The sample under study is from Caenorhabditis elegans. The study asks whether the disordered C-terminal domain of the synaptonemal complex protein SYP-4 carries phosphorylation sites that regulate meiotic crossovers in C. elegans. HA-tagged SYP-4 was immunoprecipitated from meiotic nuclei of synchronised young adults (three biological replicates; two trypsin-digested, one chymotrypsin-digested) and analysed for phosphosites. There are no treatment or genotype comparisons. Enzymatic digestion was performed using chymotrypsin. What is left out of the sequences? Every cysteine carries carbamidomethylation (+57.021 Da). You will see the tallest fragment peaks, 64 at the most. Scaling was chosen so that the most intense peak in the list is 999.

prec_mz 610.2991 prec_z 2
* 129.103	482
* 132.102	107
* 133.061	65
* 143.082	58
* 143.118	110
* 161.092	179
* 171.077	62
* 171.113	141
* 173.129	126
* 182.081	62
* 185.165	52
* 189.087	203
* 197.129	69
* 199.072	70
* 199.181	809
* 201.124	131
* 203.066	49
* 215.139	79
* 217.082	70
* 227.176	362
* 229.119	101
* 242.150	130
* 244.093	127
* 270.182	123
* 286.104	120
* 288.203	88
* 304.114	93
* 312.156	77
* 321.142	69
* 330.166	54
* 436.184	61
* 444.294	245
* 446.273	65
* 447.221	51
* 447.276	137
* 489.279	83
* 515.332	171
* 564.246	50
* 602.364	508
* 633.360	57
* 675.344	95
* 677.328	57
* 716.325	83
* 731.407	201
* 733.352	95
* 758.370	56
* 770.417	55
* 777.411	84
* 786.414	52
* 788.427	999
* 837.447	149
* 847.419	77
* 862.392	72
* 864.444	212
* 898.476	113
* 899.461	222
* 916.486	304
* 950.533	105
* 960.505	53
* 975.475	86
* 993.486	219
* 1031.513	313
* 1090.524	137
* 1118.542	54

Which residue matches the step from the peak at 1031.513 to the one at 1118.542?
The spacing comes out at 87.029. That corresponds to serine (S), residue mass 87.032.

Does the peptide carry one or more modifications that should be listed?
The answer is no.

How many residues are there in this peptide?
Length: 12 residues.

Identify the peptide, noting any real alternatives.
* TSDQGESAGVRL 99%

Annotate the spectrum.
y1 132.102, a2 161.092, b2-H2O 171.077, b2 189.087, int(ES-H2O) 199.072, int(SD) 203.066, int(ES) 217.082, int(DQ) 244.093, b3-H2O 286.104, y2 288.203, b3 304.114, y4 444.294, y5 515.332, y6 602.364, y7 731.407, y8-H2O 770.417, y8 788.427, y9-H2O 898.476, y9-NH3 899.461, y9 916.486, y10 1031.513, y11 1118.542